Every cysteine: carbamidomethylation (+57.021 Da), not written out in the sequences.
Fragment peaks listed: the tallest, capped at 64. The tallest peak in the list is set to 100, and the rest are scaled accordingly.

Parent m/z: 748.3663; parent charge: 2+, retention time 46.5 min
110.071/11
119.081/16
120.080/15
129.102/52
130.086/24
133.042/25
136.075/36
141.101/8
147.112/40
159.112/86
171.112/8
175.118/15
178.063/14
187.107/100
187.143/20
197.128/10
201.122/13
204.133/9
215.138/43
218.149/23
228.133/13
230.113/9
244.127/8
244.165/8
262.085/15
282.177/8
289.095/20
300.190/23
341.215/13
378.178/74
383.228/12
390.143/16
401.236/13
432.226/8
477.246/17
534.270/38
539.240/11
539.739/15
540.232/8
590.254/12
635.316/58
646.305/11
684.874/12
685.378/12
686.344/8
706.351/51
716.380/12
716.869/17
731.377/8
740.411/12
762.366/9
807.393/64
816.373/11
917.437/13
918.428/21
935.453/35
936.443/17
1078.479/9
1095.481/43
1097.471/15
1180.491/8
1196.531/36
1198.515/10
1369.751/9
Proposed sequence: SVLTCQTATGVCAK
How sure: high, 99%
PTMs: only the fixed ones
Formula: C60H106N18O22S2
Explained intensity: 75%
Order not shown by the fragments: S1-V2
Identified fragments:
129.102: y1-H2O
130.086: y1-NH3
133.042: imm. C(cam)
147.112: y1
159.112: a2
187.107: b2
187.143: internal-LT-CO
197.128: internal-LT-H2O
201.122: y2-NH3
215.138: internal-LT
218.149: y2
230.113: internal-QT
262.085: internal-TC
282.177: b3-H2O
289.095: internal-CQ
300.190: b3
378.178: y3
383.228: b4-H2O
390.143: internal-TCQ
401.236: b4
477.246: y4
534.270: y5
539.240: y10-H2O²⁺
539.739: y10-NH3²⁺
590.254: y11-NH3²⁺
635.316: y6
646.305: y12-H2O²⁺
706.351: y7
807.393: y8
917.437: y9-H2O
918.428: y9-NH3
935.453: y9
1095.481: y10
1196.531: y11

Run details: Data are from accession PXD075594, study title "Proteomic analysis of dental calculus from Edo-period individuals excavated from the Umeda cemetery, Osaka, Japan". Digestion protease: trypsin. MS/MS on Q Exactive Plus, fragmentation by HCD.